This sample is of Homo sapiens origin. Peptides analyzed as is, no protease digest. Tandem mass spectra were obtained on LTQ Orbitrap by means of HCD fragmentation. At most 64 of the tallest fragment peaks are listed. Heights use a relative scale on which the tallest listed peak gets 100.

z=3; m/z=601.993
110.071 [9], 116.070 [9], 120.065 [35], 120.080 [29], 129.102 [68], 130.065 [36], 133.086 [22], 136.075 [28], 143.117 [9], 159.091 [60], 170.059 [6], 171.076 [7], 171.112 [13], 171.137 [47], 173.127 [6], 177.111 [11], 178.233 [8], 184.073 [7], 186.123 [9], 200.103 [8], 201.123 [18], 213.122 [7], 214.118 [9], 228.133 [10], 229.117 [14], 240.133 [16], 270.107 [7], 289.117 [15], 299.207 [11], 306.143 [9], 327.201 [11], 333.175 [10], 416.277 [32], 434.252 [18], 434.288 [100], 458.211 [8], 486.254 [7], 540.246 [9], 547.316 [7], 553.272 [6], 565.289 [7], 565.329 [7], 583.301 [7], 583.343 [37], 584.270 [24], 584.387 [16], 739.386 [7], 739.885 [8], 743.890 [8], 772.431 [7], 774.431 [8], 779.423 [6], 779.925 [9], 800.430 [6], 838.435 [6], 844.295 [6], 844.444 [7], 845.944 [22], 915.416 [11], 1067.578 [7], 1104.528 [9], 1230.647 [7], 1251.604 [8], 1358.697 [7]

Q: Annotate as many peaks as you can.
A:
y3 +KAD 333.175
y7 838.435
y9 +HE 1104.528
y10 +F 1251.604
y12++ +IL 739.386
y15++ +GGV 845.944
b2 +IG 171.112
b3 +G 228.133
b4 +V 327.201
b10 1067.578
y13-H2O++ 779.925
a2 143.117
a4 299.207
imm. H 110.071
imm. F 120.080
imm. Y 136.075
y12++ 13C 739.885

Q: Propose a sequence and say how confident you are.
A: IGGVILFHETLYQKAD
Confidence: 99%

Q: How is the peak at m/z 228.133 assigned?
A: m/z 228.133 is due to b3, that is, the first 3 residues (IGG), charge 1+.

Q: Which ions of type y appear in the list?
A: y3, y7, y9, y10, y12 and y15.

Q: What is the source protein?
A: Fructose-bisphosphate aldolase A (ALDOA, P04075), residues 74 to 89.

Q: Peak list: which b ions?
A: b2, b3, b4 and b10.